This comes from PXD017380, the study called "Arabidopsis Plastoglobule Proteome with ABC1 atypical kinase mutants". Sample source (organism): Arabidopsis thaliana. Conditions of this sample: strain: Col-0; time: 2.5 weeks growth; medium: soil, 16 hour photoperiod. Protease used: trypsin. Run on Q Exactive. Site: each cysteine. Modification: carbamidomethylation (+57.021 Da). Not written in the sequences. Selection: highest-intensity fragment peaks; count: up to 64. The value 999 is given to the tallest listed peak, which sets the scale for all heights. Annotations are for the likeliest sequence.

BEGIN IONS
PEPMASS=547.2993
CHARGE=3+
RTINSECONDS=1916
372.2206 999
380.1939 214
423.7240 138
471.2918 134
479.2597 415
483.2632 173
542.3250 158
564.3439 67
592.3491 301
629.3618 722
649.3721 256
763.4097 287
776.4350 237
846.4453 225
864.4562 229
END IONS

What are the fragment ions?
372.2206 = y4, 471.2918 = y5 +V, 542.3250 = y6 +A, 629.3618 = y7 +S, 776.4350 = y8 +F, 380.1939 = b3 +HEL, 479.2597 = b4 +V, 592.3491 = b5 +L, 649.3721 = b6 +G, 763.4097 = b7 +N, 864.4562 = b8 +T, 846.4453 = b8-H2O, 423.7240 = b8-H2O++

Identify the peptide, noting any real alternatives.
HELVLGNTFSAVPGAK [confident, 99%]

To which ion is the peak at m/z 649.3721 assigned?
The signal at m/z 649.3721 corresponds to b6, namely the first 6 residues (HELVLG), charge 1+.

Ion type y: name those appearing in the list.
y4, y5, y6, y7 and y8.